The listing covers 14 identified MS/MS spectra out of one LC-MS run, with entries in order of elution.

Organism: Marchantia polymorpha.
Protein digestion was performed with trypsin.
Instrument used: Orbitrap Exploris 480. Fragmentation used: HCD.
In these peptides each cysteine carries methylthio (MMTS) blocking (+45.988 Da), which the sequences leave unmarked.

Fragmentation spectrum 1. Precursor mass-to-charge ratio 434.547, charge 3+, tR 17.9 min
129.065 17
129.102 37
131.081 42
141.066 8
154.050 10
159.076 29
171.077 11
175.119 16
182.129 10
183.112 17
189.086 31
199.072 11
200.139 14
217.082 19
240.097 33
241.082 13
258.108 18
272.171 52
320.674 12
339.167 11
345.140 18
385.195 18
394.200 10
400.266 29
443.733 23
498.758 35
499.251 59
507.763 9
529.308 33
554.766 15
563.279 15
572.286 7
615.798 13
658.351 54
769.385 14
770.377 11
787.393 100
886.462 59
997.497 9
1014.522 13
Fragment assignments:
ion	m/z
y1	175.119
y2	272.171
y3	400.266
y4	529.308
y5	658.351
y6	787.393
y6^2+	394.200
y7	886.462
y7^2+	443.733
y8	1014.522
y8^2+	507.763
y9^2+	572.286
y10^2+	615.798
b2	159.076
y5-18^2+	320.674
y6-18	769.385
y6-18^2+	385.195
y8-17	997.497
y8-18^2+	498.758
y8-17^2+	499.251
y9-18^2+	563.279
b2-18	141.066
a2	131.081
SE-28 internal	189.086
SE-18 internal	199.072
SE internal	217.082
EQ-18 internal	240.097
EQ internal	258.108
SEQ internal	345.140
Peptide call: ASEQVEEEKPR 99%
PTMs: none; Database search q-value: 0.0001

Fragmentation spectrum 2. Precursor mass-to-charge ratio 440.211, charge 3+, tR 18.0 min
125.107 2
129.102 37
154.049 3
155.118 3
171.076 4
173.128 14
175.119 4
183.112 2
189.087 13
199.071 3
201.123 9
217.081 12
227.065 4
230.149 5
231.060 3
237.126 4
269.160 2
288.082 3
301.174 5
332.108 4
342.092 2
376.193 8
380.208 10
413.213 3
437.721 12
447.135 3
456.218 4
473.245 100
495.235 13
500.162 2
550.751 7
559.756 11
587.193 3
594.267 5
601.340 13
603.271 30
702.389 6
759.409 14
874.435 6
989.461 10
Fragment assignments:
ion	m/z
y1	175.119
y4	376.193
y5	473.245
y5^2+	237.126
y6	601.340
y6^2+	301.174
y7	702.389
y8	759.409
y8^2+	380.208
y9	874.435
y9^2+	437.721
y10	989.461
y10^2+	495.235
y11^2+	559.756
y12^2+	603.271
b2	201.123
y5-17	456.218
y11-18^2+	550.751
y12-18^2+	594.267
b2-18	183.112
a2	173.128
SE-28 internal	189.087
SE-18 internal	199.071
SE internal	217.081
TK internal	230.149
DD internal	231.060
DDG internal	288.082
SED internal	332.108
SEDD internal	447.135
Peptide call: LSEDDGTKPGSGR 99%
PTMs: none; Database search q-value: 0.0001

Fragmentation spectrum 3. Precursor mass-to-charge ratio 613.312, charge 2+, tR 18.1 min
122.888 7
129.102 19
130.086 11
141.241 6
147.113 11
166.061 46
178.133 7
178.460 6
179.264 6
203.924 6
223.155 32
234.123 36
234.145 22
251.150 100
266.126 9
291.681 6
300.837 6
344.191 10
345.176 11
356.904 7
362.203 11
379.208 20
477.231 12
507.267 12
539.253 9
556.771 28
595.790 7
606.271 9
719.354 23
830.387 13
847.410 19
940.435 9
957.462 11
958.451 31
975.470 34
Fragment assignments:
ion	m/z
y1	147.113
y2	234.145
y3	362.203
y4	477.231
y5	606.271
y6	719.354
y7	847.410
y8	975.470
y9^2+	556.771
b2	251.150
b3	379.208
b4	507.267
y1-18	129.102
y1-17	130.086
y3-18	344.191
y3-17	345.176
y7-17	830.387
y8-18	957.462
y8-17	958.451
a2	223.155
HQ internal	266.126
Peptide call: LHQQLEDQSK 99%
PTMs: none; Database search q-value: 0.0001; Source protein: Uncharacterized protein (AXG93_4170s1140, A0A176VMM4); Protein positions: 485-494

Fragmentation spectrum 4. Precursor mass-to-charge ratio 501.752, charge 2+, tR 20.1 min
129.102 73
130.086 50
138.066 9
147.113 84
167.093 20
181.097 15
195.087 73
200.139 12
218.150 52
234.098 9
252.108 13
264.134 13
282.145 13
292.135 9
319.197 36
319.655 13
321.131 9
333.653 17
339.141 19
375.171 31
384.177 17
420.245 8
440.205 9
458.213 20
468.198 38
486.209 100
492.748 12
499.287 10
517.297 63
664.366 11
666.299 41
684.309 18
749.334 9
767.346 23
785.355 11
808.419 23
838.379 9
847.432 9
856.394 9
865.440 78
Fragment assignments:
ion	m/z
y1	147.113
y2	218.150
y3	319.197
y4	420.245
y5	517.297
y6	664.366
y8	808.419
y9	865.440
b2	195.087
b3	252.108
b4	339.141
b5	486.209
b6^2+	292.135
b7	684.309
b8	785.355
b9	856.394
y1-18	129.102
y1-17	130.086
y2-18	200.139
y5-18	499.287
y9-18	847.432
b3-18	234.098
b4-18	321.131
b5-18	468.198
b7-18	666.299
b7-18^2+	333.653
b8-18	767.346
b8-18^2+	384.177
b9-18	838.379
a2	167.093
a5	458.213
parent-18^2+	492.748
Peptide call: HGGSFPTTAK 99%
PTMs: none; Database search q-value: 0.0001; Source protein: Large ribosomal subunit protein uL6 N-terminal domain-containing protein (AXG93_4421s1160, A0A176WI35); Protein positions: 41-50

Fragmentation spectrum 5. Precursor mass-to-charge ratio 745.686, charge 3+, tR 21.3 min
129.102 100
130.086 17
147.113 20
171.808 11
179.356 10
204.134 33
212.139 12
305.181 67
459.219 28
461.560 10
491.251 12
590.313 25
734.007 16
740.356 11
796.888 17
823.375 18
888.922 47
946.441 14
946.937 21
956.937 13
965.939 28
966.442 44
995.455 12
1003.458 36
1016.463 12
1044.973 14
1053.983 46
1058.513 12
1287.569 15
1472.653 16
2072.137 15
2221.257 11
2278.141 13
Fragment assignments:
ion	m/z
y1	147.113
y2	204.134
y3	305.181
y5	491.251
y6	590.313
y17^2+	888.922
y18^2+	946.441
y19^2+	1003.458
y20^2+	1053.983
b4	459.219
b15^2+	823.375
b18^2+	965.939
b19^2+	1016.463
b20^2+	1044.973
y1-18	129.102
y1-17	130.086
b2-18	212.139
b18-18^2+	956.937
y18^2+ iso1	946.937
b18^2+ iso1	966.442
Peptide call: KTNDGQTETSRPQSDVADTGK 90%
PTMs: none; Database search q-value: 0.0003

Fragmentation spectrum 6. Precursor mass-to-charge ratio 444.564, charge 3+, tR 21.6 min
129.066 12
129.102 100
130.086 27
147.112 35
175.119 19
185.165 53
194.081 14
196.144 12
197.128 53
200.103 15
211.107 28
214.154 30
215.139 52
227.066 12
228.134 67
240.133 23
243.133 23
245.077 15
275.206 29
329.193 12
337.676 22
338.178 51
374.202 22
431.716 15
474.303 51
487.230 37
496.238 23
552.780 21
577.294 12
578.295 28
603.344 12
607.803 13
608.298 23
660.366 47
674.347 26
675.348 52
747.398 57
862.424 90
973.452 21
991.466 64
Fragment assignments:
ion	m/z
y1	147.112
y2	275.206
y4	474.303
y5	603.344
y6	660.366
y7	747.398
y7^2+	374.202
y8	862.424
y8^2+	431.716
y9	991.466
y9^2+	496.238
y10^2+	552.780
b2	228.134
y1-18	129.102
y1-17	130.086
y9-18	973.452
y9-18^2+	487.230
y11-18^2+	607.803
y11-17^2+	608.298
b2-17	211.107
AQ internal	200.103
IE-28 internal	215.139
ED-18 internal	227.066
IE internal	243.133
ED internal	245.077
Peptide call: VQIEDSGEAQKK 99%
PTMs: none; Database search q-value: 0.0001

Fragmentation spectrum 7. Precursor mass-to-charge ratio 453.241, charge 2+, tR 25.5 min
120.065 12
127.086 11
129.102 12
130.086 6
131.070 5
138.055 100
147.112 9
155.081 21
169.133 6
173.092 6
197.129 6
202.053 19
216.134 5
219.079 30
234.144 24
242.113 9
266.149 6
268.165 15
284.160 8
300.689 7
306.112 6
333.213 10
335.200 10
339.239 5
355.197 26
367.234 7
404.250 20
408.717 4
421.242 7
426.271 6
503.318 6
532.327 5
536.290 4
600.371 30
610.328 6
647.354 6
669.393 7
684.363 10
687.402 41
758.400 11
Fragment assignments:
ion	m/z
y1	147.112
y2	234.144
y3	333.213
y4	404.250
y5	503.318
y6	600.371
y6^2+	300.689
y7	687.402
b2	219.079
b3	306.112
y1-18	129.102
y1-17	130.086
y2-18	216.134
y7-18	669.393
y7-18^2+	335.200
y8-18^2+	408.717
b2-64	155.081
b3-64	242.113
parent-64^2+	421.242
SPV-18 internal	266.149
PVA internal	268.165
SPV internal	284.160
SPVA internal	355.197
PVAV internal	367.234
Peptide call: AM[+15.9949]SPVAVSK 99%
PTMs: oxidation on M2; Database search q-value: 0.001

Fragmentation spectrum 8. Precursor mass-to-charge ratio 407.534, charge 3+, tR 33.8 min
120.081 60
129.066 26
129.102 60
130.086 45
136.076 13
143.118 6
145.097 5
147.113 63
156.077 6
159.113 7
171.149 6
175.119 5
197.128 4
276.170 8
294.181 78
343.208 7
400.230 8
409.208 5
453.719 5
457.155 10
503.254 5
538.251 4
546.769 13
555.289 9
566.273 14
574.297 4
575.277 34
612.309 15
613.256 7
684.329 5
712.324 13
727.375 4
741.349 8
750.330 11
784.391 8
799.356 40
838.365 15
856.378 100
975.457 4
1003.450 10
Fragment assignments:
ion	m/z
y1	147.113
y2	294.181
y3	409.208
y4	538.251
y6	750.330
y7^2+	453.719
y8^2+	503.254
y9^2+	546.769
y10^2+	575.277
b2	129.066
y1-18	129.102
y1-17	130.086
y2-18	276.170
y10-18^2+	566.273
SVR internal	343.208
GSVR internal	400.230
PDED internal	457.155
Imm-F	120.081
Peptide call: AGSVRPDEDFK 99%
PTMs: none; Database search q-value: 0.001; Source protein: DNA topoisomerase (AXG93_4448s1080, A0A176VDQ8); Protein positions: 209-219

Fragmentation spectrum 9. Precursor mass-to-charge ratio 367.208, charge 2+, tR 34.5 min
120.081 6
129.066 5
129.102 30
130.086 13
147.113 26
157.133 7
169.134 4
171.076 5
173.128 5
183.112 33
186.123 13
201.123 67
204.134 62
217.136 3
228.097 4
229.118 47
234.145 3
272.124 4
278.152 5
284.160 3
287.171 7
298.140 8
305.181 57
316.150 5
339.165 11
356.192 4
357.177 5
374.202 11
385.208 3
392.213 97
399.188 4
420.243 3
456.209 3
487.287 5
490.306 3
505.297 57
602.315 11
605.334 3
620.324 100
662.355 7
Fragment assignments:
ion	m/z
y1	147.113
y2	204.134
y3	305.181
y4	392.213
y5	505.297
y6	620.324
b2	229.118
y1-18	129.102
y1-17	130.086
y2-18	186.123
y3-18	287.171
y4-18	374.202
y5-18	487.287
y6-18	602.315
a2	201.123
DIS-18 internal	298.140
DIS internal	316.150
Peptide call: LDISTGK 99%
PTMs: none; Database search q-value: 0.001; Source protein: Uncharacterized protein (AXG93_4888s1070, A0A176VH96); Protein positions: 205-211

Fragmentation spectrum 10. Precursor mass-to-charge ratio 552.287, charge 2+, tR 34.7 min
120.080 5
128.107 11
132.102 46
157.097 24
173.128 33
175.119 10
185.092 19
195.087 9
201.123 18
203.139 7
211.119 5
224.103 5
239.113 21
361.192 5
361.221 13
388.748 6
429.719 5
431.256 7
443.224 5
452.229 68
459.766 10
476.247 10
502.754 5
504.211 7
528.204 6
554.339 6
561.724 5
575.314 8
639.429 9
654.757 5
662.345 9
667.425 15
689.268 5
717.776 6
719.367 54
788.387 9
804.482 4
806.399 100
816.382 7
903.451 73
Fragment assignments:
ion	m/z
y1	175.119
y3	361.221
y4	476.247
y5	575.314
y6	662.345
y7	719.367
y8	806.399
y9	903.451
y9^2+	452.229
y10^2+	502.754
b2	201.123
y8-18	788.387
y9-18^2+	443.224
a2	173.128
PS-28 internal	157.097
PS internal	185.092
Peptide call: VTPSGSVDVSR 99%
PTMs: none; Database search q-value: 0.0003

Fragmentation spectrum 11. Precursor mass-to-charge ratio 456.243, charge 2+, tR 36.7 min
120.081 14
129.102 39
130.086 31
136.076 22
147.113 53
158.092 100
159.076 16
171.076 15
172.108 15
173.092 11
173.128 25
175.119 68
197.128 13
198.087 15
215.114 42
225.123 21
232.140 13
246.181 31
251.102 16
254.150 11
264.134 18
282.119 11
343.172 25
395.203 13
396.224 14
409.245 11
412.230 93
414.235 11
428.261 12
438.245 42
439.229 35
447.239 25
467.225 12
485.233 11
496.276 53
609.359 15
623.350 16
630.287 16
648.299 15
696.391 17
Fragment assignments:
ion	m/z
y1	147.113
y2	246.181
y3	409.245
y4	496.276
y5	609.359
y6	696.391
y1-18	129.102
y1-17	130.086
b2-18	198.087
b5-18	485.233
b6-18	648.299
parent-18^2+	447.239
Imm-Y	136.076
Peptide call: QSSLSYVK 99%
PTMs: none; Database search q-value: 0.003

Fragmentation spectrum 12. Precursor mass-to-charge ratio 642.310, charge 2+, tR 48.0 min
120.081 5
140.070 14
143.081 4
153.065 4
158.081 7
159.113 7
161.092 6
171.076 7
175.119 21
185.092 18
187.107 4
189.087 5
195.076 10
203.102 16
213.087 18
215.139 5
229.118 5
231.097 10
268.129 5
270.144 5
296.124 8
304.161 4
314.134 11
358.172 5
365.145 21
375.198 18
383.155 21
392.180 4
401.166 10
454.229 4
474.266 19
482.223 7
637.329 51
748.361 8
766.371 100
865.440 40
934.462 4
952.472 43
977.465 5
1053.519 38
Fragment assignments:
ion	m/z
y1	175.119
y2	304.161
y3	375.198
y4	474.266
y5	637.329
y6	766.371
y7	865.440
y8	952.472
y9	1053.519
b2	231.097
y3-17	358.172
y6-18	748.361
y8-18	934.462
b2-18	213.087
b3-18	314.134
b4-18	401.166
a2	203.102
SV-28 internal	159.113
TS-28 internal	161.092
TS-18 internal	171.076
SV internal	187.107
TS internal	189.087
VE internal	229.118
VEY internal	392.180
Peptide call: ETTSVEYVAER 99%
PTMs: none; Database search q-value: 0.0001

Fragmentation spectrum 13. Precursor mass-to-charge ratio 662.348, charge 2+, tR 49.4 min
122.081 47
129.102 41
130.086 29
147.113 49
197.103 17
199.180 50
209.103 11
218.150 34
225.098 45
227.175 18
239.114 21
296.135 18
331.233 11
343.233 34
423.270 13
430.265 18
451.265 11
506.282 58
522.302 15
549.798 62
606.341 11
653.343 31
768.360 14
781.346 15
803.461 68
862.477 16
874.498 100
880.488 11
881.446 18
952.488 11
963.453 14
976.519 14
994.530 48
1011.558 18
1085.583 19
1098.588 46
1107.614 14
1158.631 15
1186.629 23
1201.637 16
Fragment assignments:
ion	m/z
y1	147.113
y3	343.233
y4	430.265
y10	1085.583
y11	1186.629
b2	239.114
b7	781.346
y1-18	129.102
y1-17	130.086
b9-18	963.453
parent-18^2+	653.343
Peptide call: HTEDGLQLSPVK 99%
PTMs: none; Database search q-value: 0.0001
Likely also present: LISHAGSLTNLAK, charge 2, m/z 662.88; its peaks: y2 218.150, b2 227.175, y3 331.233, b4 451.265, b5 522.302, y8 803.461, y9 874.498, b9 880.488, b10 994.530, y10 1011.558, y11 1098.588, b11 1107.614

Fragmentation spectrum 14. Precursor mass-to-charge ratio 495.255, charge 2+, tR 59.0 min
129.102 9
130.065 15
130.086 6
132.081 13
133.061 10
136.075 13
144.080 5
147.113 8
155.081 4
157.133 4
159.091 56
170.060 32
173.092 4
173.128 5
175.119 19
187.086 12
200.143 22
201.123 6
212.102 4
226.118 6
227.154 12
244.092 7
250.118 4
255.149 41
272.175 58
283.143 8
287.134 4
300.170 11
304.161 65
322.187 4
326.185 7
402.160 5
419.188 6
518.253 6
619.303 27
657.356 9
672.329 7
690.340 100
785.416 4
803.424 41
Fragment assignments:
ion	m/z
y1	175.119
y2	304.161
y3	419.188
y4	518.253
y5	619.303
y6	690.340
y7	803.424
b2	300.170
y2-17	287.134
y3-17	402.160
y6-18	672.329
y7-18	785.416
a2	272.175
AT-18 internal	155.081
AT internal	173.092
TV-28 internal	173.128
TV internal	201.123
Imm-W	159.091
Peptide call: WLATVDER 99%
PTMs: none; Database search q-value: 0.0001; Source protein: non-specific serine/threonine protein kinase (AXG93_2587s1380, A0A176WSA1); Protein positions: 126-133